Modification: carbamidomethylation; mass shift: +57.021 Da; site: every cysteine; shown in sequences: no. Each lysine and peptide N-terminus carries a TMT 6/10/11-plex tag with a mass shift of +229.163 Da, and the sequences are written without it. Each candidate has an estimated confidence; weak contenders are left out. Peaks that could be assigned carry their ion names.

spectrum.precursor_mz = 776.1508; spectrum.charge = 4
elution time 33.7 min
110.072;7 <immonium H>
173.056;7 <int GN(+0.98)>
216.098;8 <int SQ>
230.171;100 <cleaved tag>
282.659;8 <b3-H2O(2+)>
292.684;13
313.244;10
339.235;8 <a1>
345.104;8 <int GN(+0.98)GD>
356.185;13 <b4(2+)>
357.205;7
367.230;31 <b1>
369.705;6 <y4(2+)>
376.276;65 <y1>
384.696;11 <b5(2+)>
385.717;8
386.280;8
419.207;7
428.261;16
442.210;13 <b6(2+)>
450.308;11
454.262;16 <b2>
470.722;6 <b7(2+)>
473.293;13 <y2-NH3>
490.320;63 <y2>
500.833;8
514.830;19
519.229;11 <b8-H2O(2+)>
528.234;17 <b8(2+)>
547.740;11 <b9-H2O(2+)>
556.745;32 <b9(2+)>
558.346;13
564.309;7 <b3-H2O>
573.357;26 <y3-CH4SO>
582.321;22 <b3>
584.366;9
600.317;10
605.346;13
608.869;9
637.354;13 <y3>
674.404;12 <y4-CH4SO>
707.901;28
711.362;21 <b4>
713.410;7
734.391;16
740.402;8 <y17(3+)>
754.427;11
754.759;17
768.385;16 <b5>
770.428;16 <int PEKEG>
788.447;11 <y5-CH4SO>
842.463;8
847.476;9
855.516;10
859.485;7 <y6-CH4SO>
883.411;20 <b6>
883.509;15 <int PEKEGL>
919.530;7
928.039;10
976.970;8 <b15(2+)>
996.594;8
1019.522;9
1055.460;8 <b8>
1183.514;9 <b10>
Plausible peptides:
1) HSQEGN(+0.98)GDGAPEKEGLLANTM(+15.99)NK (99%)
Mods: deamidation on N6 and oxidation on M21
Molecular formula: C121[13C]12H216N33[15N]3O46S
Precursor mass error: +1.2 ppm
Cleavages seen: 15 of 22
From protein: Sodium channel protein type 4 subunit alpha (Scn4a, Q9ER60)
Residues: 1750-1772
Species: Mus musculus
Neutral mass: 3100.574 Da
Residues the ladder does not order: P11-G15, L16-N19

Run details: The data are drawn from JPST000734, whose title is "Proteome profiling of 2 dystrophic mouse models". The biological material was derived from Mus musculus. Conditions of this sample: strain: C57BL/6 background; material: tibialis anterior muscle; health: mixed: healthy and Duchenne muscular dystrophy models; time: 16 weeks of age; multiplexed genotypes: wild type, mdx, mdx52 (3 mice each); fraction: IEF fraction 46. Cleavage enzyme: trypsin. Instrument: Q Exactive, HCD.